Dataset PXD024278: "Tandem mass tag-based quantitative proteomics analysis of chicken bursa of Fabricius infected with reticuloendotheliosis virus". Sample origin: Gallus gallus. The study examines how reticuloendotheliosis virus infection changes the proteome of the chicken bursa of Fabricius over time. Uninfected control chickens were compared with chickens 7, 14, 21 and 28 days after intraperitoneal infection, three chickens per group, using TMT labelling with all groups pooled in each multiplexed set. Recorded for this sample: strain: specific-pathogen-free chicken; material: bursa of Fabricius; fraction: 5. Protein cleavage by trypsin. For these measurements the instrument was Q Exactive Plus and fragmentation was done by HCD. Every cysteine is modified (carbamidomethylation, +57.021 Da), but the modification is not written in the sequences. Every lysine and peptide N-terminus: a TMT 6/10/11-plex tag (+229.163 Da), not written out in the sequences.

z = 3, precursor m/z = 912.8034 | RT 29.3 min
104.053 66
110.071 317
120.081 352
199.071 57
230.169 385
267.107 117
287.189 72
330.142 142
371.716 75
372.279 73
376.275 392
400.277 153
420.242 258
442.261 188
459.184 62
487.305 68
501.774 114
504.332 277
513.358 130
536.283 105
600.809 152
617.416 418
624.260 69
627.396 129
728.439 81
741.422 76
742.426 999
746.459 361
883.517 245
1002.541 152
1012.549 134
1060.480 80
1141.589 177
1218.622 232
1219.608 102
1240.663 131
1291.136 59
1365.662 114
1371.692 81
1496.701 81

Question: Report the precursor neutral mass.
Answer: A neutral mass of 2735.388 Da follows from (m/z − 1.00728) × 3.

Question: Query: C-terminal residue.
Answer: K, that is, lysine.

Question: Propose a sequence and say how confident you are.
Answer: GIINDPYSEFMVEEHELQK (confidence 0.99)

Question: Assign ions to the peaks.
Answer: {"y1": 376.275, "y2": 504.332, "y3": 617.416, "y4": 746.459, "y5": 883.517, "y5 2+": 442.261, "y6": 1012.549, "y7": 1141.589, "y8": 1240.663, "y9": 1371.692, "b1": 287.189, "b2": 400.277, "b3": 513.358, "b4": 627.396, "b5": 742.426, "b7": 1002.541, "b9": 1218.622, "b10": 1365.662, "b11": 1496.701, "b16 2+": 1060.480, "y2-NH3": 487.305, "y4-H2O": 728.439, "a2": 372.279, "int EH": 267.107, "int PYSEF": 624.260, "immonium M": 104.053, "immonium H": 110.071, "immonium F": 120.081, "whole tag": 230.169}

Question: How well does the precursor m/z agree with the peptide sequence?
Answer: The m/z should be 912.8033 in theory, so the error is +0.1 ppm.

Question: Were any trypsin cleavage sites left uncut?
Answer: None were missed.